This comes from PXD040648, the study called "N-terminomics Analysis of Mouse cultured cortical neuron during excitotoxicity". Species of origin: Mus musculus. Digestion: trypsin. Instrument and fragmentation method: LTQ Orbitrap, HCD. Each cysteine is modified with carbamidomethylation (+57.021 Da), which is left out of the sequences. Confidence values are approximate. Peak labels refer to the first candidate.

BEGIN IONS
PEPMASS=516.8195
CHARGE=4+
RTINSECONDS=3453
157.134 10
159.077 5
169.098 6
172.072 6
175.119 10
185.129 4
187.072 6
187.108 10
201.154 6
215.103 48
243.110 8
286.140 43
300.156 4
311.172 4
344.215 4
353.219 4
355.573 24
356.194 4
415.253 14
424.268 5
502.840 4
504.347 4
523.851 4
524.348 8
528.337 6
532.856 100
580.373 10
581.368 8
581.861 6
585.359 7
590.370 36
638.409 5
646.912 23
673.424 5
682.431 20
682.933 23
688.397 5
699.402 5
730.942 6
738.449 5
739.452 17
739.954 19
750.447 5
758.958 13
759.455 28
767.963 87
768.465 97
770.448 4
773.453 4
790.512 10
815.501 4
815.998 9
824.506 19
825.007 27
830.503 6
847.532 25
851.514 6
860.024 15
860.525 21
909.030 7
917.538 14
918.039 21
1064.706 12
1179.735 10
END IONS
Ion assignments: y(1) +R 175.12, y(5) 580.37, y(7) +PI 790.51, y(8) +G 847.53, y(8)²⁺ 424.27, y(9)²⁺ +K[Dimethyl:2H(4)] 504.35, y(10) +G 1064.71, y(10)²⁺ 532.86, y(10)³⁺ 355.57, y(11) +D 1179.74, y(11)²⁺ 590.37, y(12)²⁺ +I 646.91, y(13)²⁺ +A 682.43, y(14)²⁺ +N 739.45, y(15)²⁺ +G 767.96, y(16)²⁺ +L 824.51, y(17)²⁺ +A 860.02, y(18)²⁺ +D 917.54, y(8)-NH3 830.50, y(10)-H2O²⁺ 523.85, y(10)-NH3²⁺ 524.35, y(11)-H2O²⁺ 581.37, y(11)-NH3²⁺ 581.86, y(13)-H2O²⁺ 673.42, y(14)-NH3²⁺ 730.94, y(15)-H2O²⁺ 758.96, y(15)-NH3²⁺ 759.46, y(16)-H2O²⁺ 815.50, y(16)-NH3²⁺ 816.00, y(17)-NH3²⁺ 851.51, y(18)-NH3²⁺ 909.03, internal-AL-CO 157.13, internal-DA-CO 159.08, internal-GN 172.07, internal-AL 185.13, internal-DA 187.07, internal-VD-CO 187.11, internal-VD 215.10, internal-GNA 243.11, internal-VDA 286.14, internal-DAL 300.16, internal-ALGN 356.19, y(13)²⁺ isotope 682.93, y(14)²⁺ isotope 739.95, y(15)²⁺ isotope 768.47, y(16)²⁺ isotope 825.01, y(17)²⁺ isotope 860.53, y(18)²⁺ isotope 918.04
Hits:
#1 [Dimethyl:2H(4)]-VVDALGNAIDGK[Dimethyl:2H(4)]GPIGSK[Dimethyl:2H(4)]TR [90%]
Formula: C90H146[2H]12N26O28
Calculated mass: 2063.2492 Da
Share of listed intensity explained: 91%
Backbone bonds with an ion: 14 of 19
Protein match: ATP synthase F(1) complex subunit alpha, mitochondrial (Atp5f1a, Q03265)
Position in protein: 150-169
Neutral mass: 2063.249 Da